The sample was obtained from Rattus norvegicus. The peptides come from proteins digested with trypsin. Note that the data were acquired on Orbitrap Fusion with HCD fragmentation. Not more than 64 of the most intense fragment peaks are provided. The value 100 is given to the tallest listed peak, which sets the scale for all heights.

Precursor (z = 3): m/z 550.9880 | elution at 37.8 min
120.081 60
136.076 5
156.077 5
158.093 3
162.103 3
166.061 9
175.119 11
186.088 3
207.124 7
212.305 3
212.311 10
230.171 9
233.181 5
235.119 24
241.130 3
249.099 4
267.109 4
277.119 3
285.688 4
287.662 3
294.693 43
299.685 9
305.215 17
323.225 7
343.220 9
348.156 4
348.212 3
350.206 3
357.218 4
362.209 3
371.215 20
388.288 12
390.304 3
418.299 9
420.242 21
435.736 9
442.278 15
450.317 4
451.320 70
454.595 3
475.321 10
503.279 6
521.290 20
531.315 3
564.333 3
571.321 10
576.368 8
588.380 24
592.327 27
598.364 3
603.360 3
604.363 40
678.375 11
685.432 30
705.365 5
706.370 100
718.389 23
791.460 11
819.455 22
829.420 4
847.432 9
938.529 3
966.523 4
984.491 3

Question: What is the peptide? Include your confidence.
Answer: [TMTpro]-DTANLFPHK[TMTpro] [near certain, 99%]

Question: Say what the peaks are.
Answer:
- 451.320: y1+
- 588.380: y2+
- 294.693: y2++
- 685.432: y3+
- 343.220: y3++
- 420.242: b1+
- 521.290: b2+
- 592.327: b3+
- 706.370: b4+
- 819.455: b5+
- 966.523: b6+
- 503.279: b2-H2O+
- 564.333: a3+
- 678.375: a4+
- 791.460: a5+
- 938.529: a6+
- 158.093: int AN-CO
- 186.088: int AN
- 207.124: int PH-CO
- 235.119: int PH
- 120.081: imm(F)
- 305.215: cleaved tag

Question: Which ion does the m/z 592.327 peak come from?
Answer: m/z 592.327 is due to b3+, that is, the first 3 residues (DTA), charge 1+.

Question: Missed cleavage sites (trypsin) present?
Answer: No missed cleavages.

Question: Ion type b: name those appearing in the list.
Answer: b1, b2, b3, b4, b5 and b6.

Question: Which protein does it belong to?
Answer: Ceruloplasmin (Cp, P13635), residues 667 to 675.